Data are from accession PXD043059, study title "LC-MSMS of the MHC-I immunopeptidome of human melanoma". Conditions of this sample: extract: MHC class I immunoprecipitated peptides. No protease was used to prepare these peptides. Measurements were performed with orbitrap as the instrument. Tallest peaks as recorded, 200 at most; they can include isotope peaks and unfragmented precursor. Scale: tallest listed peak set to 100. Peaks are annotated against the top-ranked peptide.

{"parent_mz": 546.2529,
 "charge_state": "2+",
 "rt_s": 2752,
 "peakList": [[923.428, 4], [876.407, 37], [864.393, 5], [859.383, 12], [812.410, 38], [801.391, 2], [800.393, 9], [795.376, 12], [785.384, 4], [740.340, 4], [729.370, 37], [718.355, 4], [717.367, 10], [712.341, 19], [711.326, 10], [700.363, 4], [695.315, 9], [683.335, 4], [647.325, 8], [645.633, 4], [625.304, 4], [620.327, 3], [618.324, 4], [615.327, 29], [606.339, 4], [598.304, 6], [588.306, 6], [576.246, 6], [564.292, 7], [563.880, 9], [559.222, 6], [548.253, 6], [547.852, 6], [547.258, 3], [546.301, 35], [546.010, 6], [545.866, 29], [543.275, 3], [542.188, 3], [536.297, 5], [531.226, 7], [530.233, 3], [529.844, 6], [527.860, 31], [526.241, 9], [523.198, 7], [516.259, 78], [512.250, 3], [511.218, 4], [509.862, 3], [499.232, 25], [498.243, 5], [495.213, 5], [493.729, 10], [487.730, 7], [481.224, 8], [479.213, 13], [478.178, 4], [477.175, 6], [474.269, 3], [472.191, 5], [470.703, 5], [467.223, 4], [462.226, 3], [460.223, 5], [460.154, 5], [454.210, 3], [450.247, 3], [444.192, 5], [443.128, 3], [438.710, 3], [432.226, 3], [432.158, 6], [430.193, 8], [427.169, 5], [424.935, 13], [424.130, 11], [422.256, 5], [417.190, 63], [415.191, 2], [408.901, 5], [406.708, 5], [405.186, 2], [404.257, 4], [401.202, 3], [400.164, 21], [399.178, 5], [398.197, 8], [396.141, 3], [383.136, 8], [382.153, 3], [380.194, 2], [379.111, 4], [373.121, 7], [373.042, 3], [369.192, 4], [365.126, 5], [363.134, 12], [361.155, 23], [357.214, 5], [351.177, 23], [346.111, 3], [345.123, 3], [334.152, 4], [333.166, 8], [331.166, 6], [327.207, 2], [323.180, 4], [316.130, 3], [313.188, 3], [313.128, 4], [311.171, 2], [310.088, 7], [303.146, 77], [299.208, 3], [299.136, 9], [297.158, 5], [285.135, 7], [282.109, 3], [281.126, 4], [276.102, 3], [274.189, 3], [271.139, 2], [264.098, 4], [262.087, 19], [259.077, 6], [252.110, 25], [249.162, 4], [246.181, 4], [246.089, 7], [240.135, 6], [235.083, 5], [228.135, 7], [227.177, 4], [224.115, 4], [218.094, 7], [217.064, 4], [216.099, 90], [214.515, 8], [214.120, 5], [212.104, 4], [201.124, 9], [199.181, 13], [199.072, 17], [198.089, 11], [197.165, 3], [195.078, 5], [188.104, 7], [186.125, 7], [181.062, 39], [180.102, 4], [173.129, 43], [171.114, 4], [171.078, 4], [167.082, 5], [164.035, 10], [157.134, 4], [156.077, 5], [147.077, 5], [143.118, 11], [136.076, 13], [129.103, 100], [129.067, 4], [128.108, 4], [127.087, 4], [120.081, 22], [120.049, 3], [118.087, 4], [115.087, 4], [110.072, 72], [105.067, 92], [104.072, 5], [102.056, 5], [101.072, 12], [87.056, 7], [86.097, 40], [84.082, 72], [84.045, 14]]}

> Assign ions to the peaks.
- y2, 303.146
- y3, 417.190
- y4, 516.259
- y5, 615.327
- y6, 729.370
- y7, 876.407
- y7^2, 438.710
- b2, 216.099
- b3, 363.134
- b4, 477.175
- b5, 576.246
- y2-H2O, 285.135
- y3-H2O, 399.178
- y3-NH3, 400.164
- y4-NH3, 499.232
- y5-NH3, 598.304
- y6-NH3, 712.341
- y7-CH4SO, 812.410
- y7-NH3, 859.383
- y7-CH4SO^2, 406.708
- y7-NH3^2, 430.193
- b2-H2O, 198.089
- b2-NH3, 199.072
- b3-CH4SO, 299.136
- b3-H2O, 345.123
- b3-NH3, 346.111
- b4-NH3, 460.154
- b5-CH4SO, 512.250
- b5-NH3, 559.222
- a2, 188.104
- a5, 548.253
- int(NVV), 313.188
- int(VNH), 351.177
- int(M(ox)NV), 361.155
- int(VVNH), 450.247
- int(M(ox)NVV), 460.223
- imm(Q-NH3), 84.045
- imm(N), 87.056
- imm(Q), 101.072
- imm(H), 110.072
- imm(F), 120.081

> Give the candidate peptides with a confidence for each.
1. SQM(ox)NVVNHF 99%

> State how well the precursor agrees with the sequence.
The m/z calculates to 546.2506, so the error is +4.3 ppm.

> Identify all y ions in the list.
y2, y3, y4, y5, y6 and y7.

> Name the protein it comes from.
Ras GTPase-activating protein 1 (RASA1, P20936), residues 222 to 230.

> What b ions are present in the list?
b2, b3, b4 and b5.